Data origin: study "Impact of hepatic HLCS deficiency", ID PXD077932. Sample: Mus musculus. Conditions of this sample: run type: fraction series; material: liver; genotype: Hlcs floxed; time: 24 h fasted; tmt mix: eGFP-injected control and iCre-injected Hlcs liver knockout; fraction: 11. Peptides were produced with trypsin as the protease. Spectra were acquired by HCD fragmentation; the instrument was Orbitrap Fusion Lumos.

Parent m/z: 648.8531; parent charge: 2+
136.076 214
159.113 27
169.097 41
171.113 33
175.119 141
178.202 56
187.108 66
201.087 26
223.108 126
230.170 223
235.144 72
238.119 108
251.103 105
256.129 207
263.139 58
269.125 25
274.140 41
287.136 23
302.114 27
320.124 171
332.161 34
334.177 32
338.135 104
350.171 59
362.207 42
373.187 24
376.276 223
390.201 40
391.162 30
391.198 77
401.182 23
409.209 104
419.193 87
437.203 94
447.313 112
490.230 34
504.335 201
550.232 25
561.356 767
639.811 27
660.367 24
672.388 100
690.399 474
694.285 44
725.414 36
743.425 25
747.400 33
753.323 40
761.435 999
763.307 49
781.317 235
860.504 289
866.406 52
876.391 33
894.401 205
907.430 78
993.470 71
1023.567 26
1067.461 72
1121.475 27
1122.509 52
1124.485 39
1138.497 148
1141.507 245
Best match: VSSYVAEGGAK[TMT6plex]
Conf.: almost certain
Other contenders: n/a
Mods: a TMT 6/10/11-plex tag on K11 | Elemental formula: C54[13C]4H94N13[15N]O19 | Matched intensity: 70% | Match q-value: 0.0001 | From protein: Aldehyde dehydrogenase family 16 member A1 (Aldh16a1, Q571I9) | Location: 554-564 | Species: Mus musculus | Precursor neutral mass: 1295.692 Da | Residues whose order the peaks leave open: V1-S2
Interpreted peaks:
136.076 214 Y immonium
159.113 27 a(2)
169.097 41 b(2)-H2O
171.113 33 int VA
175.119 141 ?
178.202 56 ?
187.108 66 b(2)
201.087 26 int AE
223.108 126 int SY-CO
230.170 223 tag ion
235.144 72 int YV-CO
238.119 108 ?
251.103 105 int SY
256.129 207 b(3)-H2O
263.139 58 int YV
269.125 25 ?
274.140 41 b(3)
287.136 23 ?
302.114 27 ?
320.124 171 int SSY-H2O
332.161 34 int SYV-H2O
334.177 32 int YVA
338.135 104 int SSY
350.171 59 int SYV
362.207 42 ?
373.187 24 ?
376.276 223 y(1)
390.201 40 ?
391.162 30 ?
391.198 77 ?
401.182 23 ?
409.209 104 a(4)
419.193 87 b(4)-H2O
437.203 94 b(4)
447.313 112 y(2)
490.230 34 ?
504.335 201 y(3)
550.232 25 ?
561.356 767 y(4)
639.811 27 ?
660.367 24 ?
672.388 100 y(5)-H2O
690.399 474 y(5)
694.285 44 ?
725.414 36 ?
743.425 25 y(6)-H2O
747.400 33 ?
753.323 40 ?
761.435 999 y(6)
763.307 49 ?
781.317 235 ?
860.504 289 y(7)
866.406 52 ?
876.391 33 ?
894.401 205 ?
907.430 78 ?
993.470 71 ?
1023.567 26 y(8)
1067.461 72 ?
1121.475 27 ?
1122.509 52 ?
1124.485 39 ?
1138.497 148 ?
1141.507 245 ?